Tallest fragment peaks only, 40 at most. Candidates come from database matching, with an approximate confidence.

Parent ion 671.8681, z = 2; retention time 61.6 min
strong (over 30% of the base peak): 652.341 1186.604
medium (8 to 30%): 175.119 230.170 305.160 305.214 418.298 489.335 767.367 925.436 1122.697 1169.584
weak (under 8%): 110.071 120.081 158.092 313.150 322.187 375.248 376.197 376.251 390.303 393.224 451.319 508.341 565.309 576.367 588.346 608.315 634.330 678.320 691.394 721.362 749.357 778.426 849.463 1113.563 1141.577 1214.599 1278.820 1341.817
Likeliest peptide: [TMTpro]-IASN[Deamidated]SATAFR [0.99]
Mods: a TMTpro tag on the N-terminus and deamidation on N4
Elemental formula: C52[13C]7H96N14[15N]2O19
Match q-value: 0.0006
Protein match: Collagen alpha-3(VI) chain (Col6a3, E9PWQ3)
Position in protein: 1786-1795
Taxon: Mus musculus
Labelled peaks: immonium F (120.081), y1-NH3 (158.092), y1 (175.119), y2-NH3 (305.160), cleaved tag (305.214), y2 (322.187), y3-NH3 (376.197), a1 (390.303), y3 (393.224), b1 (418.298), b2 (489.335), y5 (565.309), b3 (576.367), y6-H2O (634.330), y6 (652.341), b4 (691.394), y7-H2O (749.357), y7 (767.367), b5 (778.426), b6 (849.463), y9 (925.436)

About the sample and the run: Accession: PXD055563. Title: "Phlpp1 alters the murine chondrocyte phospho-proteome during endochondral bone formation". The sample analysed here came from Mus musculus. Sample conditions: material: chondrocytes; extract: total protein (unenriched); fraction: 02. The proteins underwent trypsin digestion. Instrument: Orbitrap Fusion Lumos.